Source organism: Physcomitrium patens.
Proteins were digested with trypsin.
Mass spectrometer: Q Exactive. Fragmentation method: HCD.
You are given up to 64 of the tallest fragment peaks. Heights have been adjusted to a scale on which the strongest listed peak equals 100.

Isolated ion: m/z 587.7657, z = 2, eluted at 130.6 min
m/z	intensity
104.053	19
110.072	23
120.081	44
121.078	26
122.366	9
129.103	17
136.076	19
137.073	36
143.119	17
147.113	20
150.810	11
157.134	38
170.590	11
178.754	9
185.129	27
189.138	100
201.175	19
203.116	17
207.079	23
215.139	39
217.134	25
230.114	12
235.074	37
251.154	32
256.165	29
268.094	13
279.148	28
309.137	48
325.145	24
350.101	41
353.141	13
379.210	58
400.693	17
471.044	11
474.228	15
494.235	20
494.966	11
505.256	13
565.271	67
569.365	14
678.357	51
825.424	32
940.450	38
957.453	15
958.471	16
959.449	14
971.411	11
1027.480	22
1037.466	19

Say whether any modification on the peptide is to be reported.
Yes; oxidation on M1.

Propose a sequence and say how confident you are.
{"M(ox)SDFLADGFR": 0.99}

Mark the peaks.
y3 at 379.210, y4 at 494.235, y5 at 565.271, y6 at 678.357, y7 at 825.424, y8 at 940.450, y9 at 1027.480, b2 at 235.074, b3 at 350.101, a2 at 207.079, immonium M at 104.053, immonium F at 120.081

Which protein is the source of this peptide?
Lipoxygenase (LOC112292817, A4ZFY7), residues 336 to 345; number of other genes with the same peptide: 3.

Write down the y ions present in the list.
y3, y4, y5, y6, y7, y8 and y9.

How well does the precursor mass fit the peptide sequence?
The calculated m/z comes out at 587.7635, for an error of +3.7 ppm.